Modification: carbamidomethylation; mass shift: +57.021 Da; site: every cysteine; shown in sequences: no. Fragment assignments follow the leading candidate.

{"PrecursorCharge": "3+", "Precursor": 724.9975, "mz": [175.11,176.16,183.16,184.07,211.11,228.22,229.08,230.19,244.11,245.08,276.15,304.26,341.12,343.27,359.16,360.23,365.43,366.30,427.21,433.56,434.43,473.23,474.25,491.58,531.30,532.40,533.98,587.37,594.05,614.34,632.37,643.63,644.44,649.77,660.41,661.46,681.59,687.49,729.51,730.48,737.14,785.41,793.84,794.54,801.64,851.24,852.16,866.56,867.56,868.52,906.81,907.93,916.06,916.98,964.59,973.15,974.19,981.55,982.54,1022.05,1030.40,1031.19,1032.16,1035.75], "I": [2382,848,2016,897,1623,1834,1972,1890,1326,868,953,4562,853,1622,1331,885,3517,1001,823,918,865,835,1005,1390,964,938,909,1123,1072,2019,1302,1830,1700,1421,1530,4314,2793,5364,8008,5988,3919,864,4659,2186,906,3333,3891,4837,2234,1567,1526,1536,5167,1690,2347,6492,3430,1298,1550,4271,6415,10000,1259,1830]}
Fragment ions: 175.11 [y1 +R], 304.26 [y2 +E], 531.30 [y4 +LN], 632.37 [y5 +T], 729.51 [y6 +P], 365.43 [y6++], 866.56 [y7 +H], 981.55 [y8 +D], 737.14 [y12++], 793.84 [y13++ +N], 851.24 [y14++ +D], 916.06 [y15++ +E], 1030.40 [y17++ +NN[Deamidated]], 687.49 [y17+++], 228.22 [b2 +IN], 343.27 [b3 +N[Deamidated]], 587.37 [b5 +ED], 614.34 [y5-H2O], 211.11 [b2-NH3], 964.59 [y8-NH3 or y16-H2O++], 867.56 [y7 isotope]
Peptide: INN[Deamidated]EDNSQ[Deamidated]FKDHPTLNER
Reliability: low, 55%
Runners-up: INN[Deamidated]EDN[Deamidated]SQFKDHPTLNER (very low, 20%); IN[Deamidated]NEDNSQ[Deamidated]FKDHPTLNER (very low, 15%)
Protein: Serine/threonine-protein kinase tousled-like 1 (TLK1, Q9UKI8)
Location: 438-455
Neutral mass: 2171.971 Da

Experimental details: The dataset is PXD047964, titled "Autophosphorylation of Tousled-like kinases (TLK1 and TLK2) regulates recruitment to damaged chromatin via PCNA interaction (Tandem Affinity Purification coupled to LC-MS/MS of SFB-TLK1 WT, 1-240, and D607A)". Organism(s): Homo sapiens. The study asks how Tousled-like kinases TLK1 and TLK2 are recruited to damaged chromatin and how autophosphorylation regulates this. Tandem affinity purification of SFB-tagged TLK1 wild type, an N-terminal fragment (1-240) and a catalytically inactive mutant (D607A) from transiently transfected HEK293T cells was followed by LC-MS/MS to compare interactors, in technical duplicates. The sample: strain: HEK293T; material: cells; treatment: tandem affinity purification with SFB-TLK1 bait; extract: streptavidin and S-protein affinity purified complexes. Proteins were subjected to digestion with trypsin. Instrument used: Orbitrap Fusion Lumos. Fragment tolerance: 0.5 m/z.